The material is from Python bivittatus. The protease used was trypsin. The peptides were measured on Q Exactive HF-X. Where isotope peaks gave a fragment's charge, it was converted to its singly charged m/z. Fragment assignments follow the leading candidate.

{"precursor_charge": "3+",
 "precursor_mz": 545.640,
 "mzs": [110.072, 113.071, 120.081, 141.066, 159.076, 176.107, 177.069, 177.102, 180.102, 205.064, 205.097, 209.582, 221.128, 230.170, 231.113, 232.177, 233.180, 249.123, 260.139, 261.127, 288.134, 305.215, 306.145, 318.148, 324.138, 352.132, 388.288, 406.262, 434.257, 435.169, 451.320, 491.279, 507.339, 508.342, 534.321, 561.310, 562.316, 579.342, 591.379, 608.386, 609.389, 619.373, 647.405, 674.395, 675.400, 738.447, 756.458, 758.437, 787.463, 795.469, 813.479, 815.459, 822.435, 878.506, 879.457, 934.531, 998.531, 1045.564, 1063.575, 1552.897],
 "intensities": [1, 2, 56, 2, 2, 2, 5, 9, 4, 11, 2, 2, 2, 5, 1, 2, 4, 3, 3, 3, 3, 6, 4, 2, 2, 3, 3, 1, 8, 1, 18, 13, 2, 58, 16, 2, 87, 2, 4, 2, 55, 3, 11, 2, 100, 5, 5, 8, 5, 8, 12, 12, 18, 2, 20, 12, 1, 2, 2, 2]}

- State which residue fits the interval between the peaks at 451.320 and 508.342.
  Difference 57.022, in line with glycine (G) (residue mass 57.021).

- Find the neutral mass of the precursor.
  Neutral mass = 3 × (m/z − 1.00728) = 1633.898 Da.

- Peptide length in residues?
  It has 10 residues.

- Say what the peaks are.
  451.320 y1 +K(+304.21) | 508.342 y2 +G | 609.389 y3 +T | 756.458 y4 +F | 813.479 y5 +G | 434.257 b1 +(+304.21)-E | 491.279 b2 +G | 562.316 b3 +A | 675.400 b4 +L | 822.435 b5 +M(+15.99) | 879.457 b6 +G | 591.379 y3-18 | 738.447 y4-18 | 795.469 y5-18 | 758.437 b5-64 | 815.459 b6-64 | 1063.575 b8-64 | 406.262 a1 | 534.321 a3 | 647.405 a4 | 141.066 int. TG-18 | 159.076 int. TG | 177.069 int. M(+15.99)G-28 | 177.102 int. GF-28 | 205.064 int. M(+15.99)G | 205.097 int. GF | 221.128 int. FT-28 | 231.113 int. FT-18 | 249.123 int. FT | 261.127 int. LM(+15.99) | 288.134 int. GFT-18 | 306.145 int. GFT | 318.148 int. LM(+15.99)G | 352.132 int. M(+15.99)GF | 120.081 Imm-F | 305.215 cleaved tag

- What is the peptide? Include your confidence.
  (+304.21)-EGALM(+15.99)GFTGK(+304.21) - 0.99

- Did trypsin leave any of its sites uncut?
  No missed sites.

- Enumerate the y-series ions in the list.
  y1, y2, y3, y4 and y5.